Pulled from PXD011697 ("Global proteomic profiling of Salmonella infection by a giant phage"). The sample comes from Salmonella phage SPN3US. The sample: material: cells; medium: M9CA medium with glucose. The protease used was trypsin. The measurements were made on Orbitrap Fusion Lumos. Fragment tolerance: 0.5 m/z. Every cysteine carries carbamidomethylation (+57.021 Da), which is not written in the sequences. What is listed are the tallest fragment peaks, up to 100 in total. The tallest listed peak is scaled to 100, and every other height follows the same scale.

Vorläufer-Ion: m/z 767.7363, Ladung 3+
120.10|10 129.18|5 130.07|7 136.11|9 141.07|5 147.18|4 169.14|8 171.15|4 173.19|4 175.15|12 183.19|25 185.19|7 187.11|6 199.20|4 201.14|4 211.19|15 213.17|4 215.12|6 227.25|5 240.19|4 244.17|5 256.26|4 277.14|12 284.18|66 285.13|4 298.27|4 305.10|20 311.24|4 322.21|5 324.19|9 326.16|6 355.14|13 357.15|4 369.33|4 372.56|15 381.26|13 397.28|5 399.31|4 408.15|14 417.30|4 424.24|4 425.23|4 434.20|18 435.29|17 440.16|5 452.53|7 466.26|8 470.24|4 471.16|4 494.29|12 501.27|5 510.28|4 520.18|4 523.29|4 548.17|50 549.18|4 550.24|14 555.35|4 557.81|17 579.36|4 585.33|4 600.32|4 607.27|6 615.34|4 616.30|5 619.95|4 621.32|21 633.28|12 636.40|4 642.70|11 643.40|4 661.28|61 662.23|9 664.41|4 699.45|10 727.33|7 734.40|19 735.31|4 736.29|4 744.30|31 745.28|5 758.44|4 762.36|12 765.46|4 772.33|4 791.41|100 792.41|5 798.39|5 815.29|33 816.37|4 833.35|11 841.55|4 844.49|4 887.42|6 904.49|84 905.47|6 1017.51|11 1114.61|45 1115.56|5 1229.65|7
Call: [+26.0157]-MFENITAAPADPILGLADLFR
Reliability: fairly confident, 90%
Modified residues: an acetaldehyde adduct on the N-terminus; Matched intensity: 60%; Backbone bonds with an ion: 17 of 20; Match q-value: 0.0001; Observed mass: 2300.187 Da; Residues whose order the peaks leave open: M1-F2, A8-A10
Fragment matches:
175.15  y1
322.21  y2
435.29  y3
550.24  y4
621.32  y5
734.40  y6
791.41  y7
904.49  y8
1017.51  y9
1114.61  y10
557.81  y10(2+)
1229.65  y11
615.34  y11(2+)
305.10  b2
434.20  b3
548.17  b4
661.28  b5
762.36  b6
833.35  b7
642.70  b12(2+)
744.30  b6-H2O
815.29  b7-H2O
130.07  a1
277.14  a2
633.28  a5
699.45  b13(2+) or y13(2+)
120.10  imm(F)
549.18  b4 13C
662.23  b5 13C
735.31  y6 13C
792.41  y7 13C
905.47  y8 13C
1115.56  y10 13C